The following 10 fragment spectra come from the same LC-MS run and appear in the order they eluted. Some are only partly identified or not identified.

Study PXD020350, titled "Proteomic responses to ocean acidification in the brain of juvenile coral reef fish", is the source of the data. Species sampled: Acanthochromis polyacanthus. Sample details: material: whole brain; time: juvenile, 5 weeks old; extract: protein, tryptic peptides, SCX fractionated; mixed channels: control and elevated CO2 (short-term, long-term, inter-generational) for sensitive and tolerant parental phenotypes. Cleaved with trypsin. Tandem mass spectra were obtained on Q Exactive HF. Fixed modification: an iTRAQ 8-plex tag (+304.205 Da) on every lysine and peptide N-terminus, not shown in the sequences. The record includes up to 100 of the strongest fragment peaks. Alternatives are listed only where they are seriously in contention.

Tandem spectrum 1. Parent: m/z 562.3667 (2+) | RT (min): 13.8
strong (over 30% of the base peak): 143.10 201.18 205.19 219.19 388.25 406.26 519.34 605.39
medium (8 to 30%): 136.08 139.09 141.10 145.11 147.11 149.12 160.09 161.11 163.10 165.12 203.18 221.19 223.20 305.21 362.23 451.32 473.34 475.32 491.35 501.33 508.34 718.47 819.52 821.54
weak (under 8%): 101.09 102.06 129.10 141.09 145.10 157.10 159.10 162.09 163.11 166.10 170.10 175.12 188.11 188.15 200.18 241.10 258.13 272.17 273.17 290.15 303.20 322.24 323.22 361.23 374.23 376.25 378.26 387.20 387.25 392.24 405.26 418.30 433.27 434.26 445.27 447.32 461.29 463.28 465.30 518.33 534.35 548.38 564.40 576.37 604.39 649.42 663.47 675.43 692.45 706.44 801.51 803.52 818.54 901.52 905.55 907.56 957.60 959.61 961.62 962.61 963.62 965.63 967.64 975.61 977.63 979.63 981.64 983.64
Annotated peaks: no ion series assigned
Likeliest peptide: no confident match

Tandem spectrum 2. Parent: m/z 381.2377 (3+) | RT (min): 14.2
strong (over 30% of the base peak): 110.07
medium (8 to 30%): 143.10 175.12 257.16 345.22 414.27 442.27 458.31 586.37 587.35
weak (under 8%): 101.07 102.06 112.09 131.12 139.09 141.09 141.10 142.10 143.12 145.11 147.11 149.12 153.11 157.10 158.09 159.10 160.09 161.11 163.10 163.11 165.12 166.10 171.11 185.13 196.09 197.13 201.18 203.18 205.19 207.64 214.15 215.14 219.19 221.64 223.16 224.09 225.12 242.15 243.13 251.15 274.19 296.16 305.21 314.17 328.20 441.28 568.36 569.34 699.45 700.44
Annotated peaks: no ion series assigned
Likeliest peptide: no peptide assigned

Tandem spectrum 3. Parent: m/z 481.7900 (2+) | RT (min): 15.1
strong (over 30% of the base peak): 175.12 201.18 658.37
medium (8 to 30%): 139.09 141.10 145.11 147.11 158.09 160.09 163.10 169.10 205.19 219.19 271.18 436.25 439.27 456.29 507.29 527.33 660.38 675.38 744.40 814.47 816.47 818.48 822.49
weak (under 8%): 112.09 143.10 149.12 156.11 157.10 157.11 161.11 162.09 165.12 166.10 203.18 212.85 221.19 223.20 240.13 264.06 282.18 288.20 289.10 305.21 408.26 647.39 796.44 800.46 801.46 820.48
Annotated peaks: no ion series assigned
Likeliest peptide: unassigned

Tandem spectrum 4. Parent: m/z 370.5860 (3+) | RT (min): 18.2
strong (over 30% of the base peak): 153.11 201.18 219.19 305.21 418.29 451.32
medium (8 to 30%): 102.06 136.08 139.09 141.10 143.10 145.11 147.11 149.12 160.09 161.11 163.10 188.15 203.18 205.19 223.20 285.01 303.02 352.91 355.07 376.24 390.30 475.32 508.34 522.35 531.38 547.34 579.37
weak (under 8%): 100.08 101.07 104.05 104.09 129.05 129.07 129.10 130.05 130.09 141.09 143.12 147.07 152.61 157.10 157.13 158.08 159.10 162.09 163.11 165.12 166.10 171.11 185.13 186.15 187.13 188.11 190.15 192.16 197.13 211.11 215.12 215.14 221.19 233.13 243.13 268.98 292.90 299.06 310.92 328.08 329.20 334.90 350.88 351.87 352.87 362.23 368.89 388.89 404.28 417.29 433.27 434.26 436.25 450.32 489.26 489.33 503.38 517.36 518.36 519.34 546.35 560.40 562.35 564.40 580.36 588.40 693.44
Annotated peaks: no ion series assigned
Likeliest peptide: no reliable match

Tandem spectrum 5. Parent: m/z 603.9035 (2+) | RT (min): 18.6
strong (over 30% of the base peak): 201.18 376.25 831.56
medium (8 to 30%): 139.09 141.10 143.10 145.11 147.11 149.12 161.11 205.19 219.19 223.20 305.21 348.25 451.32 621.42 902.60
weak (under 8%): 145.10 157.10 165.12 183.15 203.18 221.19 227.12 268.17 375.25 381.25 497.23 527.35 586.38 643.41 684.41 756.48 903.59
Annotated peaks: no ion series assigned
Likeliest peptide: not identified

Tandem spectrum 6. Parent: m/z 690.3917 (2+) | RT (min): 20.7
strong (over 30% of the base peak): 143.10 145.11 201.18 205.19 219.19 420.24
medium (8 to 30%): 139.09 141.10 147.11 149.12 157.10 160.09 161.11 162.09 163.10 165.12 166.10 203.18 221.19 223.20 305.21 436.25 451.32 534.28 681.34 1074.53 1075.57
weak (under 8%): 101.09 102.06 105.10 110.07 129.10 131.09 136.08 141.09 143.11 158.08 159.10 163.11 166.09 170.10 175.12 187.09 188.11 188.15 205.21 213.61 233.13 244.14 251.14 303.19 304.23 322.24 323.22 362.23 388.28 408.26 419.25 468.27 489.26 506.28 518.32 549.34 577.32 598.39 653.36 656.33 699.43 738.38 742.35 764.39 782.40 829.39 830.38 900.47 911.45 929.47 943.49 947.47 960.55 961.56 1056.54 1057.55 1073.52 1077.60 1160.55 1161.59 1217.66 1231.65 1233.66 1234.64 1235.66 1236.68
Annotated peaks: 451.32 = y1 +K | 598.39 = y2 +F | 699.43 = y3 +T | 782.40 = b5 | 929.47 = b6 +F | 764.39 = b5-H2O | 911.45 = b6-H2O | 305.21 = whole tag
Likeliest peptide: M(ox)ATGTFK
Match confidence: very low

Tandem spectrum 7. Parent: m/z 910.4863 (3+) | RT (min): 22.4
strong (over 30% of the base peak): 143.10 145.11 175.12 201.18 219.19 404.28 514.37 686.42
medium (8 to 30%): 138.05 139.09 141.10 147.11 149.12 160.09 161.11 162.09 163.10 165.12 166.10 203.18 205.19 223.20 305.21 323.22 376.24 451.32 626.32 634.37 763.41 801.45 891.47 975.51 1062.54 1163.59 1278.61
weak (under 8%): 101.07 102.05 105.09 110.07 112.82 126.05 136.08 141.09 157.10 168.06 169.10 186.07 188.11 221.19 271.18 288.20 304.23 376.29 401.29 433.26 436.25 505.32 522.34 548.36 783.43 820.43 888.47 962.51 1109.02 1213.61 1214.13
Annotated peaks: no ion series assigned
Likeliest peptide: none found

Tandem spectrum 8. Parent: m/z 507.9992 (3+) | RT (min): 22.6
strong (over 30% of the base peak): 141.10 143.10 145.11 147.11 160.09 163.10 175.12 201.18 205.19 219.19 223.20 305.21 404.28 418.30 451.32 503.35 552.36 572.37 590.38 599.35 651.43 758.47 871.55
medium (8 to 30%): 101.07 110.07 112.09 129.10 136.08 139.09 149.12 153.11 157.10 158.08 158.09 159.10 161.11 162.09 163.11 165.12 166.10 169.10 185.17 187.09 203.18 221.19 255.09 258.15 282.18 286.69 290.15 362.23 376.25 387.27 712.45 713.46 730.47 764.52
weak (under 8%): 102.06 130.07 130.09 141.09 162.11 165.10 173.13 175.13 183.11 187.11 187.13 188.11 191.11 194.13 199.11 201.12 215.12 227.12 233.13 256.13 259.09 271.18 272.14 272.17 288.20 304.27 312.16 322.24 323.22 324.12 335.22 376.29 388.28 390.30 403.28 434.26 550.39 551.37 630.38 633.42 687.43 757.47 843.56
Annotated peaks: 451.32 = y1 +K | 552.36 = y2 +T | 651.43 = y3 +V | 764.52 = y4 +L | 404.28 = b1 +V | 503.35 = b2 +V | 590.38 = b3 +S | 687.43 = b4 +P | 758.47 = b5 +A | 871.55 = b6 +L | 633.42 = y3-H2O | 572.37 = b3-H2O | 730.47 = a5 | 843.56 = a6 | 256.13 = internal SPA | 282.18 = internal PAL | 305.21 = whole tag
Likeliest peptide: VVSPALVTK
Match confidence: high
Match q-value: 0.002
Order not fixed by the main ion series: none

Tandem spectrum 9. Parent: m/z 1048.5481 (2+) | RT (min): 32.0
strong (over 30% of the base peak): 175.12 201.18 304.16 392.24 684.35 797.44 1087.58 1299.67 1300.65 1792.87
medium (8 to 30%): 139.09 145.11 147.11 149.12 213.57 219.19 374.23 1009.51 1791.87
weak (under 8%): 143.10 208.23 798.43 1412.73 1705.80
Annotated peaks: no ion series assigned
Likeliest peptide: no reliable match

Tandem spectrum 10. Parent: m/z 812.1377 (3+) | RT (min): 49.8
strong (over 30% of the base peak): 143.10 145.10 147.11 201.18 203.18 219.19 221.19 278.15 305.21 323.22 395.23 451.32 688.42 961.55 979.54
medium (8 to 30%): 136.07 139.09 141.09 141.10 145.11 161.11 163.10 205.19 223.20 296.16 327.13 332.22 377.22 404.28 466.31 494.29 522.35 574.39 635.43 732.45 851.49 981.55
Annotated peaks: no ion series assigned
Likeliest peptide: unknown